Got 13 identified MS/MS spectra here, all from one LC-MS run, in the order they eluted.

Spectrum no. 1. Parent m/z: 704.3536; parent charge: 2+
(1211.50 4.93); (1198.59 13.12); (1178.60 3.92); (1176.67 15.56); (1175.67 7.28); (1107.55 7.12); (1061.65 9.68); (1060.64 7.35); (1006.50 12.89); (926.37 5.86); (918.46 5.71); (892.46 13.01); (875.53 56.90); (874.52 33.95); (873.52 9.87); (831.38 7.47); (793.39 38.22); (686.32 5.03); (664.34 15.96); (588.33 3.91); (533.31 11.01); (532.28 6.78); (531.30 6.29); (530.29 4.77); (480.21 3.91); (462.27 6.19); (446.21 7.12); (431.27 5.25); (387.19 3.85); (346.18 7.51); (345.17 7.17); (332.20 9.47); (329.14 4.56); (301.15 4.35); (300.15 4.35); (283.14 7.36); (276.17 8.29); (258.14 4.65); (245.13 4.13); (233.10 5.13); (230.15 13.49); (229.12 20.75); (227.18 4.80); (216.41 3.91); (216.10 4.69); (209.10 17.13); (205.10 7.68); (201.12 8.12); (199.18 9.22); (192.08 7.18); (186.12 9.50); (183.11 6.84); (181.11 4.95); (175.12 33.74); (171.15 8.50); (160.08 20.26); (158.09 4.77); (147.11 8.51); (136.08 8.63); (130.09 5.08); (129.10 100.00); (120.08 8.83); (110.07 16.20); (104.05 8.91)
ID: LDATNVEMASVTR selected as M+1
Match probability: 99%
Could also be: none in contention
Calculated monoisotopic mass: 1405.6871 Da | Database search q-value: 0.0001
Ion assignments:
175.12 → y1+
276.17 → y2+
462.27 → y4+
533.31 → y5+
664.34 → y6+
793.39 → y7+
892.46 → y8+
1006.50 → y9+
1107.55 → y10+
229.12 → b2+
300.15 → b3+
158.09 → y1-NH3+
201.12 → a2+
258.14 → int ASV
104.05 → imm M

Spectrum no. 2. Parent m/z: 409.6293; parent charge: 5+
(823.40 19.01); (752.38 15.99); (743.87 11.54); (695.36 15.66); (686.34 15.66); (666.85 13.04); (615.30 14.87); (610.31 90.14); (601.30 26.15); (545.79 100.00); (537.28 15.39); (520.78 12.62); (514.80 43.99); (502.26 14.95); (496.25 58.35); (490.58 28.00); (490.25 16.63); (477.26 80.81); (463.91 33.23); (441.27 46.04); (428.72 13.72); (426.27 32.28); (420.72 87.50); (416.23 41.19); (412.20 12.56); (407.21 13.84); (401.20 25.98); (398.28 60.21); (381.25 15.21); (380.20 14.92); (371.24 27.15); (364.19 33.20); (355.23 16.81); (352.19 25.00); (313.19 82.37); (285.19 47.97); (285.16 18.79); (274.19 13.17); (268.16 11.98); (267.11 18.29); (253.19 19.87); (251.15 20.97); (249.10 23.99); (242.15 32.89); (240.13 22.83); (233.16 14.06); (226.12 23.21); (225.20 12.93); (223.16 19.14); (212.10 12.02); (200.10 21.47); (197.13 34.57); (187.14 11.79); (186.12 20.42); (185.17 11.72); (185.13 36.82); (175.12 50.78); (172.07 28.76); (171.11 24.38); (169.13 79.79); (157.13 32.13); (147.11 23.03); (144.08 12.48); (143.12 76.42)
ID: LAAGIINGLEHIHMRPGSR selected as M+2
Match probability: 99%
Could also be: none in contention
Calculated monoisotopic mass: 2041.1003 Da | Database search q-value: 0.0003
Ion assignments:
175.12 → y1+
416.23 → y4+
352.19 → y6++
420.72 → y7++
477.26 → y8++
545.79 → y9++
364.19 → y9+++
610.31 → y10++
407.21 → y10+++
666.85 → y11++
695.36 → y12++
463.91 → y12+++
752.38 → y13++
185.13 → b2+
313.19 → b4+
426.27 → b5+
200.10 → y4-NH3++
686.34 → y6-NH3+
823.40 → y7-NH3+
412.20 → y7-NH3++
537.28 → y9-NH3++
601.30 → y10-H2O++
743.87 → y13-NH3++
157.13 → a2+
285.19 → a4+
398.28 → a5+
143.12 → int GI-CO
144.08 → int NG-CO
171.11 → int GI
172.07 → int NG
223.16 → int HI-CO
242.15 → int AGI
249.10 → int EH-H2O
251.15 → int HI
267.11 → int EH
285.16 → int ING
355.23 → int AGII

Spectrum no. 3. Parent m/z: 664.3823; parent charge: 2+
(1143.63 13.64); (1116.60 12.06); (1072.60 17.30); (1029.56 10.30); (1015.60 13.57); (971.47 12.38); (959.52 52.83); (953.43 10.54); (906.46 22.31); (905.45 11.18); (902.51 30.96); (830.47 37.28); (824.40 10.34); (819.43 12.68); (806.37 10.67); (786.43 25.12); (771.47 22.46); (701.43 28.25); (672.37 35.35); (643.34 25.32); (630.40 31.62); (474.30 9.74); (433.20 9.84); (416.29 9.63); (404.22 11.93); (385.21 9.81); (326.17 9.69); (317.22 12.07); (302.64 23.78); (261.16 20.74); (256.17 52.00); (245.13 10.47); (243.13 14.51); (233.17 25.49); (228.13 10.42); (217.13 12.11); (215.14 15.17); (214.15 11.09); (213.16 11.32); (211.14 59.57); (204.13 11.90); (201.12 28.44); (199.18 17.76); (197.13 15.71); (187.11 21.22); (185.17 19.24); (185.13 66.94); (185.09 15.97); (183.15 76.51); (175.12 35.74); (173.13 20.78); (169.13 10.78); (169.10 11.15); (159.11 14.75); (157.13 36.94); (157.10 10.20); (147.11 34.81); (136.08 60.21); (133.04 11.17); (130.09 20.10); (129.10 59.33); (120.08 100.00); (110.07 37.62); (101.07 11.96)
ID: VDPLMNLQVAVK selected as M+1
Match probability: 90%
Could also be: none in contention
Calculated monoisotopic mass: 1325.7377 Da | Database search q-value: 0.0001
Ion assignments:
147.11 → y1+
317.22 → y3+
416.29 → y4+
771.47 → y7+
902.51 → y8+
1015.60 → y9+
129.10 → y1-H2O+
130.09 → y1-NH3+
187.11 → a2+
101.07 → imm Q

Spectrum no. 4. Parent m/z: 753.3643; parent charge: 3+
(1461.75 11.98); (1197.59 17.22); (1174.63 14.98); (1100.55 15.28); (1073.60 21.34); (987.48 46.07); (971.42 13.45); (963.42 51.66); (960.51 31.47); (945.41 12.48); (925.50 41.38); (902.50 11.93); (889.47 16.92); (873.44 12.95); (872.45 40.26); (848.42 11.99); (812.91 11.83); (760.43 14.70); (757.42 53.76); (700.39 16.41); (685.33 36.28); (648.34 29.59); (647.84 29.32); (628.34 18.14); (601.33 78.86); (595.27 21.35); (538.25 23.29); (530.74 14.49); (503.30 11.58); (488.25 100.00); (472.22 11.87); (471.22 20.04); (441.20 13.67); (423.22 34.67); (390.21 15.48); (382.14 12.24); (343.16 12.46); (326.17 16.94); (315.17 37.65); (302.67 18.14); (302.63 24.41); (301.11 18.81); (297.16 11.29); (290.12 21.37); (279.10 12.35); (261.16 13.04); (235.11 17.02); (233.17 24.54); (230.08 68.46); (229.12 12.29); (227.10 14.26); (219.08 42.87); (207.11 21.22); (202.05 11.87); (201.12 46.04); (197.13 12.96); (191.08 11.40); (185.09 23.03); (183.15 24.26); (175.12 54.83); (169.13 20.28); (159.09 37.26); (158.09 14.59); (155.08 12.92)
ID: SPWTNVYDPPLDDGVLPSER selected as M+1
Match probability: 99%
Could also be: none in contention
Calculated monoisotopic mass: 2256.0699 Da | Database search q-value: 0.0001
Ion assignments:
175.12 → y1+
488.25 → y4+
601.33 → y5+
700.39 → y6+
757.42 → y7+
872.45 → y8+
987.48 → y9+
1100.55 → y10+
1197.59 → y11+
647.84 → y12++
185.09 → b2+
472.22 → b4+
685.33 → b6+
963.42 → b8+
158.09 → y1-NH3+
471.22 → y4-NH3+
945.41 → b8-H2O+
201.12 → int LD-CO
229.12 → int LD
279.10 → int YD
297.16 → int TNV-H2O
315.17 → int TNV
326.17 → int PLD
423.22 → int DPPL
441.20 → int PLDD
595.27 → int PPLDDG
159.09 → imm W
648.34 → y12++ isotope

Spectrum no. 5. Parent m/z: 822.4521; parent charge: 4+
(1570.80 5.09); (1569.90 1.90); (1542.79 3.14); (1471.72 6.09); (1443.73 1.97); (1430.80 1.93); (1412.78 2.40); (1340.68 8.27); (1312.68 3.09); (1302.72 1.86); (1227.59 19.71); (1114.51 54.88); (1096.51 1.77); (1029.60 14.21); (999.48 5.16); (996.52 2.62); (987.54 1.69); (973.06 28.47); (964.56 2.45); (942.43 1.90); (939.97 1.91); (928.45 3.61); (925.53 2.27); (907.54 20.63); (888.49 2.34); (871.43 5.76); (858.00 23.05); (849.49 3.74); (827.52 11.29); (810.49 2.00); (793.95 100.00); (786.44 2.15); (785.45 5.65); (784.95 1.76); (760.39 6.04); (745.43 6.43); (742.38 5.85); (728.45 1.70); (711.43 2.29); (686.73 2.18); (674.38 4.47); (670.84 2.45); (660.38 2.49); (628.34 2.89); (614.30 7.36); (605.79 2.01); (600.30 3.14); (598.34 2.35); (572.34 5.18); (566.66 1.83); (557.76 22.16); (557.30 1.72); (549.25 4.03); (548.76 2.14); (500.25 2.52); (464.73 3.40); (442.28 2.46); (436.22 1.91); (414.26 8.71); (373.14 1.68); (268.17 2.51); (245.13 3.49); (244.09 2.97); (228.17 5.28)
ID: TAIRDANEGADIIMVKPGITYLDVIANVRR selected as M+2
Match probability: 99%
Could also be: none in contention
Calculated monoisotopic mass: 3283.7711 Da | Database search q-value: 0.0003
Ion assignments:
728.45 → y6+
827.52 → y7+
414.26 → y7++
660.38 → y11++
745.43 → y13++
793.95 → y14++
858.00 → y15++
572.34 → y15+++
907.54 → y16++
973.06 → y17++
1029.60 → y18++
686.73 → y18+++
442.28 → b4+
557.30 → b5+
628.34 → b6+
742.38 → b7+
871.43 → b8+
436.22 → b8++
928.45 → b9+
464.73 → b9++
999.48 → b10+
500.25 → b10++
1114.51 → b11+
557.76 → b11++
1227.59 → b12+
614.30 → b12++
1340.68 → b13+
670.84 → b13++
1471.72 → b14+
1570.80 → b15+
598.34 → y5-NH3+
711.43 → y6-NH3+
810.49 → y7-NH3+
1302.72 → y11-NH3+
784.95 → y14-H2O++
785.45 → y14-NH3++
849.49 → y15-NH3++
268.17 → b3-H2O+
1096.51 → b11-H2O+
548.76 → b11-H2O++
549.25 → b11-NH3++
605.79 → b12-NH3++
1312.68 → a13+
1443.73 → a14+
1542.79 → a15+
228.17 → int VK
244.09 → int NE
245.13 → int IM
373.14 → int EGAD

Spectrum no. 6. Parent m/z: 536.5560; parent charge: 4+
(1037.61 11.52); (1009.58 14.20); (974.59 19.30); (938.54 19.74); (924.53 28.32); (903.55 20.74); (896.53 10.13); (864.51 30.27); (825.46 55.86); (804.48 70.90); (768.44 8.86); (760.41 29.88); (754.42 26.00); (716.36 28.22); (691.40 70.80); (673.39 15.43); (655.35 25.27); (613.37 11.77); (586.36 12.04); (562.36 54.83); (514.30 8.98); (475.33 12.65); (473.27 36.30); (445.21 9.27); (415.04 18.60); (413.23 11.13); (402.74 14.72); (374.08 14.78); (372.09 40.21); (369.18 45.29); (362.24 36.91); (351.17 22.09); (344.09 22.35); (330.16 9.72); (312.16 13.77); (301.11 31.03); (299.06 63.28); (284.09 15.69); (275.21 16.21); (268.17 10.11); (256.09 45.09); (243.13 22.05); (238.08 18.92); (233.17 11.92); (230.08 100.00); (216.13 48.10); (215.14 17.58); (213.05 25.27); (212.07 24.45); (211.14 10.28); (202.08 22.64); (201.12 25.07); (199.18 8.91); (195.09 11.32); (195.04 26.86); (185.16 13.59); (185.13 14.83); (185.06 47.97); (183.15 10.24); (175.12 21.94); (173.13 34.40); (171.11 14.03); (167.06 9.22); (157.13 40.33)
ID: DNALSNSRPIVAVLESISKK selected as M+2
Match probability: 99%
Could also be: none in contention
Calculated monoisotopic mass: 2140.1852 Da | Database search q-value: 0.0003
Ion assignments:
275.21 → y2+
362.24 → y3+
475.33 → y4+
562.36 → y5+
691.40 → y6+
804.48 → y7+
402.74 → y7++
903.55 → y8+
974.59 → y9+
864.51 → y16++
230.08 → b2+
301.11 → b3+
673.39 → y6-H2O+
212.07 → b2-H2O+
213.05 → b2-NH3+
284.09 → b3-NH3+
202.08 → a2+
312.16 → int LES-H2O
330.16 → int LES

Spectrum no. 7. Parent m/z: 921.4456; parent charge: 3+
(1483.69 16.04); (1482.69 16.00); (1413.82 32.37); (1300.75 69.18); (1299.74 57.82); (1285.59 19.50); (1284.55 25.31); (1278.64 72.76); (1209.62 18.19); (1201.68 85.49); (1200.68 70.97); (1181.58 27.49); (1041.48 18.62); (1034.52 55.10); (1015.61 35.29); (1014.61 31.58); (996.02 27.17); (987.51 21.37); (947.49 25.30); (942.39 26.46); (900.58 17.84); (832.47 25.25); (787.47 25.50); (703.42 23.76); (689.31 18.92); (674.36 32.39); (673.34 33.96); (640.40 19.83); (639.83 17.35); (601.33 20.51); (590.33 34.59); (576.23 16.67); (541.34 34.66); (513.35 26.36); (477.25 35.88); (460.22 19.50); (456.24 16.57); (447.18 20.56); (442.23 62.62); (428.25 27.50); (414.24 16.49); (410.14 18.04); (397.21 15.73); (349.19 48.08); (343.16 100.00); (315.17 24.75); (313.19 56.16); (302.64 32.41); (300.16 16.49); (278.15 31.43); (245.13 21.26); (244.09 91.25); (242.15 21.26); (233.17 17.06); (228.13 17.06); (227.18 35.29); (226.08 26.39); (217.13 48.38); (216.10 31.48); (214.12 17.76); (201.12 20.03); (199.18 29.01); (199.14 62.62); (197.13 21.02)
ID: VVNEVIQSMHDTEPFSDELLQAMK selected as M+2
Match probability: 98%
Could also be: none in contention
Calculated monoisotopic mass: 2759.3146 Da | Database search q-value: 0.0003
Ion assignments:
278.15 → y2+
349.19 → y3+
477.25 → y4+
590.33 → y5+
703.42 → y6+
832.47 → y7+
947.49 → y8+
1034.52 → y9+
1181.58 → y10+
1278.64 → y11+
639.83 → y11++
199.14 → b2+
313.19 → b3+
442.23 → b4+
1482.69 → b13+
460.22 → y4-NH3+
414.24 → a4+
343.16 → int VNE
428.25 → int VIQS
447.18 → int PFSD
456.24 → int NEVI
576.23 → int PFSDE
1483.69 → b13+ isotope

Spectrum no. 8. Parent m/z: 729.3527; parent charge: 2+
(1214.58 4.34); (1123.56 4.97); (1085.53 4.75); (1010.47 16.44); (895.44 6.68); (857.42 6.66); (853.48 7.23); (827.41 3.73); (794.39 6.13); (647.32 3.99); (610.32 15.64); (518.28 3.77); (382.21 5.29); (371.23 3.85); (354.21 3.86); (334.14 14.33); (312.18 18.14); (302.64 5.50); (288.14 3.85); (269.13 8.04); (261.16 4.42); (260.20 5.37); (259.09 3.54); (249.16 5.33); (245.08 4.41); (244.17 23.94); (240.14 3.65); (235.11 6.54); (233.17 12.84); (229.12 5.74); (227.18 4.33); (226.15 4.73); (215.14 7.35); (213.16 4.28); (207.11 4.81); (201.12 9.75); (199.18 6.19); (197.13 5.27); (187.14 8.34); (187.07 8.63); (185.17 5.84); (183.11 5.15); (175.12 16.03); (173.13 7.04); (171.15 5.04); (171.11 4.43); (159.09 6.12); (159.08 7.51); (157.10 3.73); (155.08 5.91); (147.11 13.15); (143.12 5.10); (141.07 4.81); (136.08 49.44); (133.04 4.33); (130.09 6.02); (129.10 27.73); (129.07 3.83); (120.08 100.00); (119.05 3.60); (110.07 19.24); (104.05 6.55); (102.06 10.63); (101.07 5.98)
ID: ADFLDTFEEELK selected as M+1
Match probability: 90%
Could also be: none in contention
Calculated monoisotopic mass: 1455.6769 Da | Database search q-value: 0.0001
Ion assignments:
147.11 → y1+
260.20 → y2+
518.28 → y4+
647.32 → y5+
794.39 → y6+
895.44 → y7+
1010.47 → y8+
1123.56 → y9+
187.07 → b2+
334.14 → b3+
129.10 → y1-H2O+
130.09 → y1-NH3+
371.23 → y3-H2O+
159.08 → a2+
102.06 → imm E
120.08 → imm F

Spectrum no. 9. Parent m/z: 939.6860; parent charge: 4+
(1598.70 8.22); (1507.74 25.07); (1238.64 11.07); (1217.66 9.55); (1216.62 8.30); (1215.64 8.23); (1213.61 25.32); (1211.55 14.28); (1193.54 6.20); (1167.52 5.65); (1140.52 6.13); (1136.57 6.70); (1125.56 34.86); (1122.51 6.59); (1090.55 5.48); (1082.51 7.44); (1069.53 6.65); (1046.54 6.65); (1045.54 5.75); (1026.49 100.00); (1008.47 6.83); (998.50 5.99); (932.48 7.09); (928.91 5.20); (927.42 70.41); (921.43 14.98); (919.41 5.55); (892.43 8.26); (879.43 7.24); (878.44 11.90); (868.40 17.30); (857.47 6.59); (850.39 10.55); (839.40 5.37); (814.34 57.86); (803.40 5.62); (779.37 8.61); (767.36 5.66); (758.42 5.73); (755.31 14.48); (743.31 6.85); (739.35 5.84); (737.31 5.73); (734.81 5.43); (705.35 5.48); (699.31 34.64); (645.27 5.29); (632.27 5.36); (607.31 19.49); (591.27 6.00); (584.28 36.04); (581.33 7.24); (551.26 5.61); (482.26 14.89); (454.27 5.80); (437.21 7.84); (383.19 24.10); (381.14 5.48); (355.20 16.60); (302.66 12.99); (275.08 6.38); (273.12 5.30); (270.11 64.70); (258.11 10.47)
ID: EAGC[Carbamidomethyl]THVLASNAC[Carbamidomethyl]GGLQEYTQPGDLVVLDDFFDR selected as M+1
Match probability: 90%
Could also be: none in contention
Calculated monoisotopic mass: 3753.7039 Da | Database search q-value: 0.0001
Ion assignments:
437.21 → y3+
584.28 → y4+
699.31 → y5+
814.34 → y6+
927.42 → y7+
1026.49 → y8+
1125.56 → y9+
1238.64 → y10+
1507.74 → y13+
258.11 → b3+
755.31 → b7+
868.40 → b8+
1211.55 → b12+
743.31 → b15++
1598.70 → b16+
273.12 → y2-NH3+
737.31 → b7-H2O+
850.39 → b8-H2O+
921.43 → b9-H2O+
1122.51 → b11-H2O+
1193.54 → b12-H2O+
919.41 → b18-H2O++
270.11 → int PGD
275.08 → int C[Carbamidomethyl]GG
383.19 → int PGDL
482.26 → int PGDLV
581.33 → int PGDLVV

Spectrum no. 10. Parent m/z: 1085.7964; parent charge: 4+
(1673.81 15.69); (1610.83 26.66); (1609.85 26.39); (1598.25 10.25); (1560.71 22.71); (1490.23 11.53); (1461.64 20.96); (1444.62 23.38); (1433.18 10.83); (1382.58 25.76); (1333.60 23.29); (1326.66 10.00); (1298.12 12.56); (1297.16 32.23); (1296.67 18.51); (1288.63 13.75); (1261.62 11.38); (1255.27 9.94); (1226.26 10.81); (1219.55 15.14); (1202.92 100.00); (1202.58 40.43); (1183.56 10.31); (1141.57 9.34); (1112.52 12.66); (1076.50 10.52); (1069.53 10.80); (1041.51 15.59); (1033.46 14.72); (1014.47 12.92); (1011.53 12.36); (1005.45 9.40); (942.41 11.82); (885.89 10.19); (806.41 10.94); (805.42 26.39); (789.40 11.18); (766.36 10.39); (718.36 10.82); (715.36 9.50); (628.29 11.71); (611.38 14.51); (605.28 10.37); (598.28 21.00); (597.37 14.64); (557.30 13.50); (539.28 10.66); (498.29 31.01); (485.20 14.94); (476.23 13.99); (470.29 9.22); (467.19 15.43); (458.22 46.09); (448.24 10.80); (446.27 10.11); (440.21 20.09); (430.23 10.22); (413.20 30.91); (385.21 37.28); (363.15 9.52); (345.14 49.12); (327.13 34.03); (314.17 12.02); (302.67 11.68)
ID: SSSTIVSAPSLDSQISADSRPDDGELLPSVGLDRFYEWLK selected as M+2
Match probability: 90%
Could also be: none in contention
Calculated monoisotopic mass: 4337.1339 Da | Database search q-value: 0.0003
Ion assignments:
446.27 → y3+
1326.66 → y10+
1609.85 → y13+
805.42 → y13++
1011.53 → y17++
1296.67 → y22++
1433.18 → y25++
1202.58 → y32+++
1226.26 → y33+++
363.15 → b4+
476.23 → b5+
1255.27 → b36+++
345.14 → b4-H2O+
458.22 → b5-H2O+
557.30 → b6-H2O+
715.36 → b8-H2O+
448.24 → a5+
385.21 → int VGLD
413.20 → int PSLD
628.29 → int PSLDSQ
1202.92 → y32+++ isotope

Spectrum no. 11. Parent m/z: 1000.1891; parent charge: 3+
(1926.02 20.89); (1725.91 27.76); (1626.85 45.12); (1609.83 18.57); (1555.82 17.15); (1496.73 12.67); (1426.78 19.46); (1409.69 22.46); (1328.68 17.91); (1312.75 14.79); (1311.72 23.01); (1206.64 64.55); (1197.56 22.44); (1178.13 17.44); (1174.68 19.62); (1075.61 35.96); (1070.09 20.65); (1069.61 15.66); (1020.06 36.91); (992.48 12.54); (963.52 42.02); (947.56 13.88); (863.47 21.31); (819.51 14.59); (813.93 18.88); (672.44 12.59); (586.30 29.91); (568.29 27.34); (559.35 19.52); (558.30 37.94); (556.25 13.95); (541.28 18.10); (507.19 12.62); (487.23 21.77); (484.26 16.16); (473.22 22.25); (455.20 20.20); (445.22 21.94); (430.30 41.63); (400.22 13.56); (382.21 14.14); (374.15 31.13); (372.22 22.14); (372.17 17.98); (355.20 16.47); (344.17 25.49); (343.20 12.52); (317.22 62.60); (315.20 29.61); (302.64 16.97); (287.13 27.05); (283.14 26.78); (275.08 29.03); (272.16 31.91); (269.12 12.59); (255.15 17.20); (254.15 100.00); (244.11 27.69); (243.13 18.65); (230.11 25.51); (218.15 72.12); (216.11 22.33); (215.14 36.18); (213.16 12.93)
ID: LTGAGWGGC[Carbamidomethyl]VISLVAEDHVQQFLEIVAK selected as M+1
Match probability: 99%
Could also be: none in contention
Calculated monoisotopic mass: 2996.5430 Da | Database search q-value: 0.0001
Ion assignments:
218.15 → y2+
317.22 → y3+
430.30 → y4+
559.35 → y5+
672.44 → y6+
819.51 → y7+
947.56 → y8+
1075.61 → y9+
1174.68 → y10+
1311.72 → y11+
1426.78 → y12+
1555.82 → y13+
1626.85 → y14+
813.93 → y14++
1725.91 → y15+
863.47 → y15++
1926.02 → y17+
963.52 → y17++
1020.06 → y18++
1069.61 → y19++
1178.13 → y21++
1206.64 → y22++
215.14 → b2+
272.16 → b3+
343.20 → b4+
400.22 → b5+
586.30 → b6+
1609.83 → y14-NH3+
254.15 → b3-H2O+
382.21 → b5-H2O+
568.29 → b6-H2O+
315.20 → a4+
372.22 → a5+
558.30 → a6+
213.16 → int VI
216.11 → int GW-CO
230.11 → int TGA
243.13 → int LE
244.11 → int GW
275.08 → int GGC[Carbamidomethyl]
287.13 → int TGAG
372.17 → int GAGW
374.15 → int GGC[Carbamidomethyl]V

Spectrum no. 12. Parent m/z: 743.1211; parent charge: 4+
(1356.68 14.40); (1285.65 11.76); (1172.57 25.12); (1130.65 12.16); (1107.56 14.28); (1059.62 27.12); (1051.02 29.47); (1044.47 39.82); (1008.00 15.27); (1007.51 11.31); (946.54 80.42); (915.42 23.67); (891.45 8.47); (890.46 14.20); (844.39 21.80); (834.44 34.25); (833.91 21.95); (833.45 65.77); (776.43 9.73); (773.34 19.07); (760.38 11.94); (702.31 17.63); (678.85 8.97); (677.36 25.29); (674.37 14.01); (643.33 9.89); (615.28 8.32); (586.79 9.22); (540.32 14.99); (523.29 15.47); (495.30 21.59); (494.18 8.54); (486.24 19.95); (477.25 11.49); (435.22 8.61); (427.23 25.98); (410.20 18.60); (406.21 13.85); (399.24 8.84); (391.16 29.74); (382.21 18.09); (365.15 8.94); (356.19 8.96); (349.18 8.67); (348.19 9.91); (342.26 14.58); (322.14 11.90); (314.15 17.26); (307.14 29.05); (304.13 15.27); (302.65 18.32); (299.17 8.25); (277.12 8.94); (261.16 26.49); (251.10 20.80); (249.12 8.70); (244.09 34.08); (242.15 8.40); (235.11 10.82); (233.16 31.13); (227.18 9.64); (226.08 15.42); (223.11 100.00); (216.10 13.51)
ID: SYNEFLLSSFIFYALKEAAASEHSSR selected as M+2
Match probability: 99%
Could also be: none in contention
Calculated monoisotopic mass: 2966.4450 Da | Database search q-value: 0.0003
Ion assignments:
349.18 → y3+
486.24 → y4+
615.28 → y5+
702.31 → y6+
844.39 → y8+
915.42 → y9+
1044.47 → y10+
1172.57 → y11+
586.79 → y11++
1285.65 → y12+
643.33 → y12++
1356.68 → y13+
678.85 → y13++
760.38 → y14++
833.91 → y15++
890.46 → y16++
1007.51 → y18++
1051.02 → y19++
1107.56 → y20++
251.10 → b2+
365.15 → b3+
235.11 → y4-NH3++
223.11 → a2+
304.13 → int SSF-H2O
322.14 → int SSF
348.19 → int SFI
391.16 → int NEF
435.22 → int LSSF
1008.00 → y18++ isotope

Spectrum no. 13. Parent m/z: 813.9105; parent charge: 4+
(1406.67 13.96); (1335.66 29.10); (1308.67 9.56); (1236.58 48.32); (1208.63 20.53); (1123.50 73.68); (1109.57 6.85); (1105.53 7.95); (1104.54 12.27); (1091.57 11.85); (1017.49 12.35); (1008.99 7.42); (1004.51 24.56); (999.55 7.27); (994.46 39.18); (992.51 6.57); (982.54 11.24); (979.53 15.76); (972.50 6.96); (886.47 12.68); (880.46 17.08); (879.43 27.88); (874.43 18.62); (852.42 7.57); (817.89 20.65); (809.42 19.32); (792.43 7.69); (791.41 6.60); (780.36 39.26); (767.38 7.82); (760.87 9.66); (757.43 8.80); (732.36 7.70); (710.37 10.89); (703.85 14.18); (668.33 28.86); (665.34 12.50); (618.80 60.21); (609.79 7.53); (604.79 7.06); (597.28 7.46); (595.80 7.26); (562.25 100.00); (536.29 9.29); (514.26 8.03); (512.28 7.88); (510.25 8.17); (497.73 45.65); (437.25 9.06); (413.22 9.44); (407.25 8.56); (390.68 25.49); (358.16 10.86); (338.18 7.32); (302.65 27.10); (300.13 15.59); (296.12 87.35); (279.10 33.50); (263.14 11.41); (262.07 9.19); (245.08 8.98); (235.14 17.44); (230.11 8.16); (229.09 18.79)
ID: RHLEEDVDELVANNITQGLGAMLHSLVYN selected as M+2
Match probability: 98%
Could also be: none in contention
Calculated monoisotopic mass: 3249.6088 Da | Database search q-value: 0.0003
Ion assignments:
296.12 → y2+
732.36 → y6+
1104.54 → y10+
407.25 → b3+
536.29 → b4+
665.34 → b5+
780.36 → b6+
390.68 → b6++
879.43 → b7+
994.46 → b8+
497.73 → b8++
1123.50 → b9+
562.25 → b9++
1236.58 → b10+
618.80 → b10++
1335.66 → b11+
668.33 → b11++
703.85 → b12++
760.87 → b13++
817.89 → b14++
874.43 → b15++
1017.49 → b18++
279.10 → y2-NH3+
609.79 → b10-H2O++
1008.99 → b18-NH3++
229.09 → int NN
230.11 → int TQ
235.14 → int VY-CO
245.08 → int ED
263.14 → int VY
300.13 → int ANN
338.18 → int LHS
358.16 → int DEL
413.22 → int ANNI
437.25 → int HSLV

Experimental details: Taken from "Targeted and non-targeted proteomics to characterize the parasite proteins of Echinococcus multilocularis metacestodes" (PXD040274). Derived from Echinococcus multilocularis. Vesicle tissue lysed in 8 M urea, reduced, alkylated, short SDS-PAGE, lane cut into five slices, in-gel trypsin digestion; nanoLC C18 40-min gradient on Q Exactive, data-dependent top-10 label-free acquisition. Experimental condition: material: metacestode vesicle tissue; method: nanoLC C18, Q Exactive, data-dependent label-free. Peptides were generated by digestion with trypsin. Which fragmentation method? HCD.